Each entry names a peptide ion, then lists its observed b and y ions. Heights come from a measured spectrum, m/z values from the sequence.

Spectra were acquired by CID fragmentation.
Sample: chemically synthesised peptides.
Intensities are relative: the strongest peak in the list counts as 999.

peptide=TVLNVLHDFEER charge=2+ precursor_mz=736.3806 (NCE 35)
```text
	304.162:150 <y2>
	314.207:30 <b3>
	416.683:30 <y6++>
	428.250:90 <b4>
	433.204:70 <y3>
	446.748:20 <b8++>
	473.225:40 <y7++>
	520.282:10 <b9++>
	522.759:60 <y8++>
	527.319:150 <b5>
	580.273:589 <y4>
	636.323:999 <y10++>
	640.403:100 <b6>
	649.325:30 <b11++>
	685.857:110 <y11++>
	695.299:500 <y5>
	777.462:140 <b7>
	832.358:889 <y6>
	892.489:310 <b8>
	945.442:999 <y7>
	1039.557:80 <b9>
	1044.511:240 <y8>
	1158.554:250 <y9>
	1168.600:240 <b10>
	1271.638:130 <y10>
	1297.642:120 <b11>
```

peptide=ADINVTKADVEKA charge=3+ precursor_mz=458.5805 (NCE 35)
```text
	187.071:130 <b2>
	218.150:10 <y2>
	281.148:20 <y5++>
	300.155:60 <b3>
	316.666:20 <y6++>
	347.193:60 <y3>
	371.708:50 <b7++>
	380.714:70 <y7++>
	407.227:40 <b8++>
	414.198:80 <b4>
	431.237:969 <y8++>
	446.261:160 <y4>
	464.740:30 <b9++>
	480.772:480 <y9++>
	513.267:120 <b5>
	514.275:60 <b10++>
	537.793:699 <y10++>
	561.288:100 <y5>
	578.796:30 <b11++>
	594.335:999 <y11++>
	614.314:50 <b6>
	632.325:100 <y6>
	642.843:20 <b12++>
	651.849:180 <y12++>
	742.409:30 <b7>
	861.468:20 <y8>
```

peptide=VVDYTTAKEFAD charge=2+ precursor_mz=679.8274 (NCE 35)
```text
	199.144:40 <b2>
	205.082:80 <y2>
	314.171:150 <b3>
	352.150:60 <y3>
	477.234:150 <b4>
	481.193:80 <y4>
	504.256:60 <b9++>
	523.245:20 <y9++>
	577.790:410 <b10++>
	578.282:270 <b5>
	580.759:60 <y10++>
	609.288:440 <y5>
	613.309:999 <b11++>
	630.293:70 <y11++>
	750.367:290 <b7>
	781.373:539 <y7>
	878.462:100 <b8>
	882.420:549 <y8>
	1007.504:260 <b9>
	1045.484:230 <y9>
	1154.573:629 <b10>
	1160.511:579 <y10>
	1225.610:80 <b11>
	1259.579:10 <y11>
```

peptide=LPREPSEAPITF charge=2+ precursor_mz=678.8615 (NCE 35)
```text
	211.144:30 <b2>
	267.134:240 <y2>
	367.245:20 <b3>
	440.730:20 <b8++>
	477.271:539 <y4>
	489.256:220 <b9++>
	496.288:70 <b4>
	545.798:380 <b10++>
	548.308:140 <y5>
	573.793:40 <y10++>
	596.322:739 <b11++>
	622.320:80 <y11++>
	809.415:180 <b7>
	861.435:40 <y8>
	880.452:999 <b8>
	977.505:40 <b9>
	990.478:20 <y9>
	1090.589:440 <b10>
	1191.637:20 <b11>
```